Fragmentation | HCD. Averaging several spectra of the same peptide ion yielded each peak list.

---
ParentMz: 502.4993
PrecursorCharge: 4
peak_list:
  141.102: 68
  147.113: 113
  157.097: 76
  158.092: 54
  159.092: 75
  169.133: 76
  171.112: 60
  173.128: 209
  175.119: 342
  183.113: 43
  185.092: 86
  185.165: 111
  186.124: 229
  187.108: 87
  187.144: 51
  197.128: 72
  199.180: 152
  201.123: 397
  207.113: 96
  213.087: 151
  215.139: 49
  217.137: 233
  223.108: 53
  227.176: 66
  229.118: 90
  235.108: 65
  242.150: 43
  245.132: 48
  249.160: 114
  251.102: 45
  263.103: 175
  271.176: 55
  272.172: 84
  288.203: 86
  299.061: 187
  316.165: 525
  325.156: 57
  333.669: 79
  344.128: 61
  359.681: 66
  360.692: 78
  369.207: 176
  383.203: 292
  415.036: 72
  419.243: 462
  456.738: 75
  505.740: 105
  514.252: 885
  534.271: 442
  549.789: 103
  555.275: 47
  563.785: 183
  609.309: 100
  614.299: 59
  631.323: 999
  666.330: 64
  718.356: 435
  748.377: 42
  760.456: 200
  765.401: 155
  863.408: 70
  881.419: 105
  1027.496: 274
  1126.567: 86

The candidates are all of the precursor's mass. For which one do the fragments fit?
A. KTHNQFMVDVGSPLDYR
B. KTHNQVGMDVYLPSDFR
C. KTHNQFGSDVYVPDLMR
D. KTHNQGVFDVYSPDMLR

D
Match counts for b and y ions: 2 for A, 4 for B, 6 for C and 19 for D.

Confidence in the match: 99%
Labelled peaks:
| m/z | ion |
|---|---|
| 157.097 | internal GV |
| 158.092 | y_1-NH3 |
| 175.119 | y_1 |
| 185.092 | internal SP |
| 213.087 | internal PD |
| 217.137 | internal ML-CO |
| 223.108 | internal YS-CO |
| 235.108 | internal FD-CO |
| 245.132 | internal ML |
| 251.102 | internal YS |
| 263.103 | internal FD |
| 271.176 | y_2-NH3 |
| 288.203 | y_2 |
| 316.165 | y_5^2+ |
| 325.156 | b_6-NH3^2+ |
| 333.669 | b_6^2+ |
| 344.128 | internal PDM |
| 359.681 | y_6^2+ |
| 383.203 | b_7^2+ |
| 419.243 | y_3 |
| 456.738 | b_8^2+ |
| 505.740 | b_9-NH3^2+ |
| 514.252 | b_9^2+ |
| 534.271 | y_4 |
| 555.275 | b_10-NH3^2+ |
| 563.785 | b_10^2+ |
| 609.309 | b_5 |
| 614.299 | y_5-NH3 |
| 631.323 | y_5 |
| 666.330 | b_6 |
| 718.356 | y_6 |
| 748.377 | b_7-NH3 |
| 765.401 | b_7 |
| 863.408 | y_7-H2O |
| 881.419 | y_7 |
| 1027.496 | b_9 |
| 1126.567 | b_10 |